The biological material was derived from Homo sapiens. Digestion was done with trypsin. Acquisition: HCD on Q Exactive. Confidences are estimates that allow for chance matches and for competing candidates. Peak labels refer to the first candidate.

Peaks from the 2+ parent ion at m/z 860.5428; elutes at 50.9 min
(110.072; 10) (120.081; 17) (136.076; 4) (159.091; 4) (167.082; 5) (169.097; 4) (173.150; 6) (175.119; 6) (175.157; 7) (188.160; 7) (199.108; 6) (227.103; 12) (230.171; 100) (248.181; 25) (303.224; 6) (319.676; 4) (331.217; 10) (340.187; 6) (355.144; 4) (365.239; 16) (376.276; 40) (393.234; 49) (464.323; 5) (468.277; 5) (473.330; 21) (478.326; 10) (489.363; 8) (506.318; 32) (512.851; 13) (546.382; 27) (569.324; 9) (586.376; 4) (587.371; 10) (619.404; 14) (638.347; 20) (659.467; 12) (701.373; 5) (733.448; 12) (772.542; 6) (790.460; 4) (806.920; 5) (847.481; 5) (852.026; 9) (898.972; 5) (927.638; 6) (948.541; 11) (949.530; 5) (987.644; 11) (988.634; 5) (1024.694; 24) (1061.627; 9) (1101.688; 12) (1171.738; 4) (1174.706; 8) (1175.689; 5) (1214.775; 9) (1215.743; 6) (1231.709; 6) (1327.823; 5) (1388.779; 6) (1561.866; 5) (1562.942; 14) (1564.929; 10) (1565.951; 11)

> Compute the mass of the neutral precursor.
1719.071 Da, i.e. (m/z − 1.00728) × 2.

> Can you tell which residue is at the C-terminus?
K, that is, lysine.

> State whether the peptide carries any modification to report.
Yes - a TMT 6/10/11-plex tag on the N-terminus and a TMT 6/10/11-plex tag on K12.

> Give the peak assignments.
y1 +K[+229.1629] at 376.276, y2 +L at 489.363, y3 +G at 546.382, y4 +L at 659.467, y5 +L at 772.542, y8 +GGT at 987.644, y9 +N at 1101.688, y10 +L at 1214.775, b1 +[+229.1629]-Y at 393.234, b2 +I at 506.318, b3 +L at 619.404, b4 +N at 733.448, b5 +G at 790.460, b6 +G at 847.481, b7 +T at 948.541, b8 +L at 1061.627, b9 +L at 1174.706, a1 at 365.239, a2 at 478.326, precursor-NH3^2+ at 852.026, imm. Y at 136.076, whole tag at 230.171

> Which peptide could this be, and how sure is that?
[+229.1629]-YILNGGTLLGLK[+229.1629]
Conf.: 99%

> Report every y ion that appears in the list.
y1, y2, y3, y4, y5, y8, y9 and y10.